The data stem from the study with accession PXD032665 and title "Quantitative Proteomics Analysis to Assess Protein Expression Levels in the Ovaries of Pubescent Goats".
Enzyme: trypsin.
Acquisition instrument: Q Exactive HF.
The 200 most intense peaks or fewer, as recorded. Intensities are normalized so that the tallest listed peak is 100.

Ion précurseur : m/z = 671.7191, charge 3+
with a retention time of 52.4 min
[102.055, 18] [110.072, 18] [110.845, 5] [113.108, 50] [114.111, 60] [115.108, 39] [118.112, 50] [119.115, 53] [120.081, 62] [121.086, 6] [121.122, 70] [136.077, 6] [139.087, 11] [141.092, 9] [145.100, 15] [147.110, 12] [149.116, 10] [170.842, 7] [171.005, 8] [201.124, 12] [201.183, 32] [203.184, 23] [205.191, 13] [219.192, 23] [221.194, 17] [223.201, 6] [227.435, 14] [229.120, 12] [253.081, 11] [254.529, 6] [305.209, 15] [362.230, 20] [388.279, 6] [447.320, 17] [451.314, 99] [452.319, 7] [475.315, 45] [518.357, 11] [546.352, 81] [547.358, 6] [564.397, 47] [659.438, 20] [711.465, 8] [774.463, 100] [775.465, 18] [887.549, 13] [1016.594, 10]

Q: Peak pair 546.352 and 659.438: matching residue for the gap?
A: A gap of 113.086 fits leucine or isoleucine (L/I), residue mass 113.084.

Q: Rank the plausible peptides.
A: [iTRAQ8plex]-GLALDLEDGNFIK[iTRAQ8plex]
ID confidence: 99%

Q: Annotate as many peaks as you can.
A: 774.463 [b5], 451.314 [y1], 546.352 [b3], 121.122 [reporter ion], 114.111 [reporter ion], 119.115 [reporter ion], 113.108 [reporter ion], 118.112 [reporter ion], 564.397 [y2], 475.315 [b2], 115.108 [reporter ion], 659.438 [b4], 362.230 [b1], 102.055 [imm E], 775.465 [b5 isotope], 447.320 [a2], 305.209 [intact tag], 887.549 [b6], 518.357 [a3], 1016.594 [b7], 711.465 [y3], 452.319 [y1 isotope], 547.358 [b3 isotope]

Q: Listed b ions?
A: b1, b2, b3, b4, b5, b6 and b7.

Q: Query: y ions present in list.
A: y1, y2 and y3.

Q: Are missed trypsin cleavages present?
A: No, none.